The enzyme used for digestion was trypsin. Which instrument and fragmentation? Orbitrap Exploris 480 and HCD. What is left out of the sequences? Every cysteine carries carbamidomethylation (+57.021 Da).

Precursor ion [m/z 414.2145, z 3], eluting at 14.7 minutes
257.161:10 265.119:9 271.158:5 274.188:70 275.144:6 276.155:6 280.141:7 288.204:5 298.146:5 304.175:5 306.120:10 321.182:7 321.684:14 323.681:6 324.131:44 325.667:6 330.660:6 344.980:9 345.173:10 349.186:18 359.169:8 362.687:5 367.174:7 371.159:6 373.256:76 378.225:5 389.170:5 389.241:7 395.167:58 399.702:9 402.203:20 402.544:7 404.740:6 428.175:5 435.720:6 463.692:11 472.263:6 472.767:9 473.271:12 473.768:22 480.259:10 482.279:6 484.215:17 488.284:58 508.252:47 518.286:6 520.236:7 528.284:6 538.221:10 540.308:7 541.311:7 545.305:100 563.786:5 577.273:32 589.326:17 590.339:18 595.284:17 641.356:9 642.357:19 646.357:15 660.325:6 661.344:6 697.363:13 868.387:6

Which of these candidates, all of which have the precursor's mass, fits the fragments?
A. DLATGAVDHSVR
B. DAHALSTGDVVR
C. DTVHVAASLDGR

Answer B: DAHALSTGDVVR. The b and y ion matches total 1 for A, 12 for B and 0 for C.

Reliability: 0.99
Annotated peaks:
274.188 → y2+
373.256 → y3+
488.284 → y4+
545.305 → y5+
646.357 → y6+
323.681 → y6++
324.131 → b3+
395.167 → b4+
508.252 → b5+
595.284 → b6+
298.146 → b6++
868.387 → b9+
257.161 → y2-NH3+
528.284 → y5-NH3+
306.120 → b3-H2O+
577.273 → b6-H2O+
367.174 → a4+
480.259 → a5+
280.141 → internal AHA